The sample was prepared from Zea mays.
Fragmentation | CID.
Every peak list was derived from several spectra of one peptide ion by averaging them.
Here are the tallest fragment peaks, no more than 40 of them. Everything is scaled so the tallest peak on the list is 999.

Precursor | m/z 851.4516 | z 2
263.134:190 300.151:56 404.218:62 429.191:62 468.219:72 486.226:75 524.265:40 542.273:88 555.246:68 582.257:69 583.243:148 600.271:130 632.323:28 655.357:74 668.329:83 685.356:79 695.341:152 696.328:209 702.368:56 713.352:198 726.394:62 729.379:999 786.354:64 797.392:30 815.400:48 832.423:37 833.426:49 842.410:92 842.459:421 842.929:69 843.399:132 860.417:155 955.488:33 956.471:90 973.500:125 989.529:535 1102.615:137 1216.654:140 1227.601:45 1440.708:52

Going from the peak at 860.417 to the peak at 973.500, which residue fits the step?
The gap amounts to 113.083; the matching residue is leucine or isoleucine (L/I) at residue mass 113.084.

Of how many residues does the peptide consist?
Its length is 15 residues.

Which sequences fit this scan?
EGLWNLFIPLDSAAR
Probability correct: 0.99
Close rivals: none

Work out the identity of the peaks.
300.151 = b3, 404.218 = y4, 468.219 = b4-18, 486.226 = b4, 582.257 = b5-18, 583.243 = b5-17, 600.271 = b5, 632.323 = y6, 685.356 = a6, 695.341 = b6-18, 696.328 = b6-17, 713.352 = b6, 729.379 = y7, 832.423 = a7, 842.410 = b7-18, 842.459 = y8, 842.929 = parent-17^2, 843.399 = b7-17, 860.417 = b7, 955.488 = b8-18, 956.471 = b8-17, 973.500 = b8, 989.529 = y9, 1102.615 = y10, 1216.654 = y11

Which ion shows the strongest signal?
The m/z 729.379 peak is y7, meaning the last 7 residues (PLDSAAR), charge 1+.

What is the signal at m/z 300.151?
The peak at m/z 300.151 comes from b3, that is, the first 3 residues (EGL), charge 1+.